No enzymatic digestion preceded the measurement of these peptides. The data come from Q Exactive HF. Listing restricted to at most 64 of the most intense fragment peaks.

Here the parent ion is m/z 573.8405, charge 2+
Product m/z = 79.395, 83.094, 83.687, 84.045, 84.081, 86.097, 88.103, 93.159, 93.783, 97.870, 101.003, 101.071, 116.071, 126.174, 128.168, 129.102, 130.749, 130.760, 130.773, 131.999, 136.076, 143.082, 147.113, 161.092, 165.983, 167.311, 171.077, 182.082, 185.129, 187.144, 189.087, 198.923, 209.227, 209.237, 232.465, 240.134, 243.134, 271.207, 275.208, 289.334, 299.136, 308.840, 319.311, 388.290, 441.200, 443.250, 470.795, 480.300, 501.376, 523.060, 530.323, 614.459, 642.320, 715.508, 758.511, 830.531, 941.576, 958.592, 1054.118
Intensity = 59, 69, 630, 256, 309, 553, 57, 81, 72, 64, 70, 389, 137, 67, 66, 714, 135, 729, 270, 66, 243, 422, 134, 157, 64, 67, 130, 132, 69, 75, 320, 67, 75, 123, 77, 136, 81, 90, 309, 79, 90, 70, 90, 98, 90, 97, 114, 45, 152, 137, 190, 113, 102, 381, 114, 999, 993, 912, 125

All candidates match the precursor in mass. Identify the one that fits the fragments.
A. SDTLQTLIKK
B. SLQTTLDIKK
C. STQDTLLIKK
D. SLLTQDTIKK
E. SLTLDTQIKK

Answer: C
The number of matched b and y ions is 5 for A, 4 for B, 10 for C, 4 for D and 4 for E.

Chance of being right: 99%
Peak annotations: imm. Q-NH3 at 84.045, imm. K-NH3 at 84.081, imm. L/I at 86.097, imm. Q at 101.071, y1-H2O at 129.102, y1 at 147.113, a2 at 161.092, b2-H2O at 171.077, b2 at 189.087, y2 at 275.208, b3-H2O at 299.136, y3 at 388.290, internal DTLL at 443.250, y8-H2O^2+ at 470.795, y4 at 501.376, y9^2+ at 530.323, y5 at 614.459, y6 at 715.508, y7 at 830.531, y8 at 958.592